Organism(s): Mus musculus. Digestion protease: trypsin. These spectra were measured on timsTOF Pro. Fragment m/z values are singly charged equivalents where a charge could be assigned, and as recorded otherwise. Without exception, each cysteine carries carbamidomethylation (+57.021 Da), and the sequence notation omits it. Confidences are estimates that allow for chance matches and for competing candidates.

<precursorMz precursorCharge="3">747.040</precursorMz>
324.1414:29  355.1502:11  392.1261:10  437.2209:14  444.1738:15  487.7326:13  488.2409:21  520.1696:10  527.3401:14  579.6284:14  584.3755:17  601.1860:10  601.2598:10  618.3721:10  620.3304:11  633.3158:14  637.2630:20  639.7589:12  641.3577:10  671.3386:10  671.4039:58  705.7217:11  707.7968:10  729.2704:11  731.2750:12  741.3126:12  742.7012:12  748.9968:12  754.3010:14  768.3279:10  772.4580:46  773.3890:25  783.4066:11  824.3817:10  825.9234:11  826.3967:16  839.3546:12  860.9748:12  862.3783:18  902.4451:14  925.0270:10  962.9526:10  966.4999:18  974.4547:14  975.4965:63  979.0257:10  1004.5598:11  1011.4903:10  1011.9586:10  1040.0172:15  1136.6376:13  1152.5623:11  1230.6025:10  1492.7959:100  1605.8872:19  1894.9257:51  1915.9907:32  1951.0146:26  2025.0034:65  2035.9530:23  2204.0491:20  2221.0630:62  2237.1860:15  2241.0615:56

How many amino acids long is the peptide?
Peptide length = 21 residues.

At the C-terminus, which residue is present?
K, that is, lysine.

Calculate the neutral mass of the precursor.
Using (m/z − 1.00728) × 3, the mass is 2238.098 Da.

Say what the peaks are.
y15 1492.7959 | y19^2+ 975.4965 | y7 671.4039 | y8 772.4580 | b19 2035.9530 | y16 1605.8872 | y19-H2O^2+ 966.4999 | y6 584.3755 | y20^2+ 1040.0172 | b8 974.4547 | y13^2+ 633.3158 | b8^2+ 487.7326 | b4 520.1696

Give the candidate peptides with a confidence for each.
CETENIKVFDGSSTSGPLLGK (0.99)

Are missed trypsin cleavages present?
1 missed, following K7.

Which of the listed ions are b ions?
b4, b8 and b19.

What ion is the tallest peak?
m/z 1492.7959 is due to y15, that is, the last 15 residues (KVFDGSSTSGPLLGK), charge 1+.